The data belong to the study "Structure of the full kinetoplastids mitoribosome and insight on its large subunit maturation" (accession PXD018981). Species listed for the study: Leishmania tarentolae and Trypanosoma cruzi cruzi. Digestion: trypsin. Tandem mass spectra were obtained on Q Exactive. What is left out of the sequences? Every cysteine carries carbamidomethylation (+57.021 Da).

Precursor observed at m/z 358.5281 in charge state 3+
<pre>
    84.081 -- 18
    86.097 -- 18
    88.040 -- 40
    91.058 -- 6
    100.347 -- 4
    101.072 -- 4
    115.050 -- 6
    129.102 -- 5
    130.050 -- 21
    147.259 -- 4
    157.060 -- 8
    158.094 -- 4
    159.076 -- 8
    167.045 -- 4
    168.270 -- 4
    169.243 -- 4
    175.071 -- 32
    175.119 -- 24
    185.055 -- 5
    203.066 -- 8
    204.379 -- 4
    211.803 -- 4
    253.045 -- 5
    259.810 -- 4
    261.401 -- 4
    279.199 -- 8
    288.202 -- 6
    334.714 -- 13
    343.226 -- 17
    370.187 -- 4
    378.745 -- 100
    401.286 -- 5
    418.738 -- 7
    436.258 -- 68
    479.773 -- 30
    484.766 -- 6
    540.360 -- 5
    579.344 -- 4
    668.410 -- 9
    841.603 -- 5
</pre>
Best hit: DSDAQRLLR
P(correct): 99%
Competing matches: none close
Backbone bonds with an ion: 8 of 8; Neutral mass: 1072.562 Da; Order taken from the database: none
Peak annotations: 378.745 = y6^2 | 436.258 = y7^2 | 88.040 = a1 | 175.071 = a2 | 479.773 = y8^2 | 175.119 = y1 | 86.097 = imm L/I | 343.226 = y5^2 | 334.714 = y5-NH3^2 | 279.199 = y4^2 | 203.066 = b2 | 288.202 = y2 | 540.360 = y4-NH3 | 185.055 = b2-H2O | 401.286 = y3 | 158.094 = y1-NH3 | 101.072 = imm Q